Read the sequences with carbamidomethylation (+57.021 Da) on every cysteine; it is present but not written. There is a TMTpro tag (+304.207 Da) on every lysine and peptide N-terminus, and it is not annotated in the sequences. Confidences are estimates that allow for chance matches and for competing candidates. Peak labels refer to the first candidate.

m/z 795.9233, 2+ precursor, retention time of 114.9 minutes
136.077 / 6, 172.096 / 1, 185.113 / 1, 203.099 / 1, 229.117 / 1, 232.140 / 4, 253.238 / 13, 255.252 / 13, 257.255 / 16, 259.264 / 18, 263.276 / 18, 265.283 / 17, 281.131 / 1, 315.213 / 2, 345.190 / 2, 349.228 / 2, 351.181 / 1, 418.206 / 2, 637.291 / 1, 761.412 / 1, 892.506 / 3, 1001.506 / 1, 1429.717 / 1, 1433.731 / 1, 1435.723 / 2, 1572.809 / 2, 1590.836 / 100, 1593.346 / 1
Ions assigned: 232.140 [y2]; 418.206 [y4]; 1001.506 [y10]; 761.412 [b5]; 1590.836 [parent]
Putative peptide: GDLGNILADADGR 0.90
Modified residues: only the fixed ones
Precursor mass error: -0.8 ppm
Bonds covered: 4 of 12

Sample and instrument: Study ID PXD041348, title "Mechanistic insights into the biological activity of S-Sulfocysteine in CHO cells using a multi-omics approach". In terms of species, the sample is from Cricetulus griseus. Sample details: run type: fraction series; strain: CHO-K1 GS; material: cells; extract: tryptic peptides, high pH reversed-phase fraction; fraction: fraction 1. The sample was digested using trypsin. Spectrometer: timsTOF Pro.